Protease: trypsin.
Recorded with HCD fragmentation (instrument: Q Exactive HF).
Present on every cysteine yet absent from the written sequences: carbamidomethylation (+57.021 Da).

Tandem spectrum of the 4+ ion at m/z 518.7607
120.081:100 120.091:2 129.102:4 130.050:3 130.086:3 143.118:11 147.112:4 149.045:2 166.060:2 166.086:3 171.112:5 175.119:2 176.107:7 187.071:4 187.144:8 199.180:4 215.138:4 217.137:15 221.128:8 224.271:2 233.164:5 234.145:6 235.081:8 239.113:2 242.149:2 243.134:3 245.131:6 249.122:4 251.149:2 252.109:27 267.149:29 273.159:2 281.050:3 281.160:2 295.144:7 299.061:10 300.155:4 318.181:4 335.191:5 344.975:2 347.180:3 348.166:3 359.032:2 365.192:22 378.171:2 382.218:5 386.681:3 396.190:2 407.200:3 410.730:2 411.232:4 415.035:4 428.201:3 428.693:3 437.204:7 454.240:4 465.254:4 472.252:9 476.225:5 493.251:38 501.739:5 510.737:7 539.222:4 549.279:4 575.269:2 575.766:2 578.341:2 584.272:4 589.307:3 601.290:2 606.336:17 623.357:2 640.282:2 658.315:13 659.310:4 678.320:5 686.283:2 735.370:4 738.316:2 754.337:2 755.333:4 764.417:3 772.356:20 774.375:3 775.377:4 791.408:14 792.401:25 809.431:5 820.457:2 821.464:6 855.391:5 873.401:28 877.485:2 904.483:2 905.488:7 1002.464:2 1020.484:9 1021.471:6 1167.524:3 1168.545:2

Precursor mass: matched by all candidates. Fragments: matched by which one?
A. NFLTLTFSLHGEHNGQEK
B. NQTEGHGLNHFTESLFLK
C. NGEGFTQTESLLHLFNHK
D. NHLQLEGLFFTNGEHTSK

Answer: D

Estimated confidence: 99%
Peak assignments: y1 at 147.11, y2 at 234.15, y3 at 335.19, y4 at 472.25, y5 at 601.29, y6 at 658.32, y7 at 772.36, y7++ at 386.68, y8 at 873.40, y8++ at 437.20, y9 at 1020.48, y9++ at 510.74, y10 at 1167.52, y10++ at 584.27, b2 at 252.11, b3 at 365.19, b4 at 493.25, b5 at 606.34, b6 at 735.37, b7 at 792.40, b8 at 905.49, y1-H2O at 129.10, y1-NH3 at 130.09, y4-H2O at 454.24, y7-H2O at 754.34, y7-NH3 at 755.33, y7-NH3++ at 378.17, y8-H2O at 855.39, y8-H2O++ at 428.20, y8-NH3++ at 428.69, y9-H2O at 1002.46, y9-H2O++ at 501.74, y10-H2O++ at 575.27, y10-NH3++ at 575.77, b2-NH3 at 235.08, b3-H2O at 347.18, b3-NH3 at 348.17, b4-NH3 at 476.23, b5-NH3 at 589.31, b7-H2O at 774.38, b7-NH3 at 775.38, a4 at 465.25, a5 at 578.34, a8 at 877.49, int GL-CO at 143.12, int GL at 171.11, int EG at 187.07, int LE-CO at 215.14, int FT-CO at 221.13, int HT at 239.11, int LQ at 242.15, int LE at 243.13, int FT at 249.12, int HL at 251.15, int FF-CO at 267.15, int FF at 295.14, int LEG at 300.16, int GLF at 318.18, int FFT at 396.19, immonium F at 120.08